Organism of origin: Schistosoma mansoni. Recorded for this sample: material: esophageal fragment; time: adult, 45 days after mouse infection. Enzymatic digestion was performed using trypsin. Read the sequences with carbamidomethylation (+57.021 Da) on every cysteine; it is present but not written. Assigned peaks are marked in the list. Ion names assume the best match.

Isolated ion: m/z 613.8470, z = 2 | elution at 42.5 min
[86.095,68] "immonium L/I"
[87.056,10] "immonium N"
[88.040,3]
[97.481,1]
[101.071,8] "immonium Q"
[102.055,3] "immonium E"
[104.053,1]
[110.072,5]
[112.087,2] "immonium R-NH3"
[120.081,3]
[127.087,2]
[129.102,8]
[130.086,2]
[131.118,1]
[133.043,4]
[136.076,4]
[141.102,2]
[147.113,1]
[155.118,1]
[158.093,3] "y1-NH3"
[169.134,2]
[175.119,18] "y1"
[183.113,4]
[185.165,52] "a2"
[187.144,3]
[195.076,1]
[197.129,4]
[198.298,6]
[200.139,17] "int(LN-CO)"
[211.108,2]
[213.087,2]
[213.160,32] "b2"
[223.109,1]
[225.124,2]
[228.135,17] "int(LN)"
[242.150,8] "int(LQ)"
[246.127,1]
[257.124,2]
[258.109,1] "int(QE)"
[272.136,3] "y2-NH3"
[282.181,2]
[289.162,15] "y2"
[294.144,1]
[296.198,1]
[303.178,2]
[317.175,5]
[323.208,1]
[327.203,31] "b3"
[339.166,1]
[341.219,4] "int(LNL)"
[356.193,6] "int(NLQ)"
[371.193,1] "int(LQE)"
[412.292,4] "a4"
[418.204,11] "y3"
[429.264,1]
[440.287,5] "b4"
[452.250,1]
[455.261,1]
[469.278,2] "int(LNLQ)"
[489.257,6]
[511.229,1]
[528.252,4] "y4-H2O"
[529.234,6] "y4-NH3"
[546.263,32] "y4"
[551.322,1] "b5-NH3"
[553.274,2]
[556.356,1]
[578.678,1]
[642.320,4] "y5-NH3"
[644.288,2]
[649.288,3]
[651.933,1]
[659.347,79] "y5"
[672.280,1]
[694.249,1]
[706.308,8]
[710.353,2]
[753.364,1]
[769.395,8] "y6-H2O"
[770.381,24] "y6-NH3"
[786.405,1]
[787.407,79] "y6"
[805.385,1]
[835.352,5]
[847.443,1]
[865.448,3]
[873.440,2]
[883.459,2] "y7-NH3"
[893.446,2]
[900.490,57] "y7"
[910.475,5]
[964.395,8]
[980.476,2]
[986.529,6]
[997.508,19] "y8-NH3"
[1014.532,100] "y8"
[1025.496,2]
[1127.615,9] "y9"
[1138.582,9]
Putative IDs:
- VLNLQLQENR, probability 99%
Mass error: +1.3 ppm | Intensity explained: 82% | Cleavages seen: 9 of 9 | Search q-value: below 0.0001 | Observed mass: 1225.679 Da | Residues whose order the peaks leave open: none